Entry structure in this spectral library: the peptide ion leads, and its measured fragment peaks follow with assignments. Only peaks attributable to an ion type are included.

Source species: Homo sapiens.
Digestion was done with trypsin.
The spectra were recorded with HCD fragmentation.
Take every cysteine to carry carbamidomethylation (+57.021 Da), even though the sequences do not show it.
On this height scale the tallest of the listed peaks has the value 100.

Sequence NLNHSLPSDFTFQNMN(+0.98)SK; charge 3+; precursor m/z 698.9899
147.1130 14 y1
200.1392 19 a2
221.1279 28 int(FT-CO)
225.0987 10 int(HS)
228.1336 13 b2
234.1446 72 y2
249.1228 12 int(FT)
276.1333 16 int(FQ)
282.1074 16 int(PSD-H2O)
300.1176 40 int(PSD)
349.1716 48 y3
451.2427 11 a4
462.2032 7 y4-H2O
479.2342 23 b4
480.2142 20 y4
489.1754 13 int(QNMN(+0.98))
548.2561 21 b5-H2O
566.2673 46 b5
594.2542 49 y5
651.3544 18 a6
661.3419 61 b6-H2O
679.3517 100 b6
704.3054 13 y6-H2O
705.2843 30 y6-NH3
722.3123 37 y6
845.4274 10 b8-H2O
869.3805 75 y7
970.4283 41 y8
978.4636 86 b9
1125.5361 17 b10
1208.5599 17 b11-H2O
Confidence in the match: 99%

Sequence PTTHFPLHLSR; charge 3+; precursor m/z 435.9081
110.0720 44 imm H
120.0814 38 imm F
171.1133 34 a2
175.1196 14 y1
181.0978 7 b2-H2O
199.1080 14 b2
239.1144 39 int(TH)
257.1401 15 int(HF-CO)
262.1519 20 y2
285.1353 30 int(HF)
340.1631 16 int(TTH)
375.2359 71 y3
386.1857 21 int(THF)
512.2957 61 y4
584.2875 15 b5
625.3798 17 y5
722.4329 100 y6
869.5024 29 y7
Confidence in the match: 99%

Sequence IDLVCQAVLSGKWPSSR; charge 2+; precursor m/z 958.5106
175.1185 23 y1
342.2029 49 b3
446.2355 100 y4
632.3151 58 y5
738.3790 34 y13 2+
787.9073 26 y14 2+
800.3989 25 b7
817.4374 34 y7
844.4479 44 y15 2+
899.4668 26 b8
904.4645 77 y8
949.5012 18 p-H2O 2+
949.9993 27 p-NH3 2+
1017.5474 82 y9
1116.6118 49 y10
1187.6647 43 y11
1315.7206 31 y12
1470.7874 21 b13
1475.7378 59 y13
Confidence in the match: 99%

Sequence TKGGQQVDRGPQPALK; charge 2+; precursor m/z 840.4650
129.1020 50 y1-H2O
147.1125 8 y1
230.1495 11 b2
260.1963 11 y2
428.2856 75 y4
626.8229 31 b12 2+
699.3744 25 b7
710.8663 61 b14 2+
725.8905 70 y14 2+
767.4099 100 b15 2+
789.9443 13 y15 2+
814.4054 35 b8
831.4558 26 p-H2O 2+
831.9485 76 p-NH3 2+
970.5058 14 b9
981.5408 23 y9
1208.6637 9 y11
1224.6477 9 a12
1252.6350 68 b12
1450.7717 15 y14
Confidence in the match: 99%